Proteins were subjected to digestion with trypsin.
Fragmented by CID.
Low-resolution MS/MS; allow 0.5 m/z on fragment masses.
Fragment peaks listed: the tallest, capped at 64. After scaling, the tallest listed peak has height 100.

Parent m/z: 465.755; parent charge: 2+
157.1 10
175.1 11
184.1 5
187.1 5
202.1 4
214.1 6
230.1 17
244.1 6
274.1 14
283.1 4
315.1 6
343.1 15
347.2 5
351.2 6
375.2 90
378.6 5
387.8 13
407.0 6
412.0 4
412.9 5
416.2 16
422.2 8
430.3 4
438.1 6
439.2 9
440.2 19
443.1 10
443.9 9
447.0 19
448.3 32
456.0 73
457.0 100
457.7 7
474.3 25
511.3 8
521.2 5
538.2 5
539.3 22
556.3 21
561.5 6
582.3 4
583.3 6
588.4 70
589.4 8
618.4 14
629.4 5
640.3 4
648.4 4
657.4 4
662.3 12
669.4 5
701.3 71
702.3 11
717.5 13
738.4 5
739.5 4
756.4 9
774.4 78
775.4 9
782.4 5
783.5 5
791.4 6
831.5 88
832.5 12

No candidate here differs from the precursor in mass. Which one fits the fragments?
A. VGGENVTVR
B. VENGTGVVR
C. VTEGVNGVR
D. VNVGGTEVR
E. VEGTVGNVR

Pick A, VGGENVTVR. Matched b and y fragment ions: 17 for A, 10 for B, 6 for C, 10 for D and 8 for E.

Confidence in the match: very high
Explained peaks: y1 175.1, y2 274.1, y3 375.2, y4 474.3, y5 588.4, y6 717.5, y7 774.4, y7^2 387.8, y8 831.5, y8^2 416.2, b2 157.1, b3 214.1, b4 343.1, b6 556.3, b7 657.4, b5-18 439.2, b5-17 440.2, b6-18 538.2, b6-17 539.3, b7-17 640.3, b8-18 738.4, b8 or y7-18 756.4, precursor-18^2 457.0, y5 isotope 589.4, y7 isotope 775.4, y8 isotope 832.5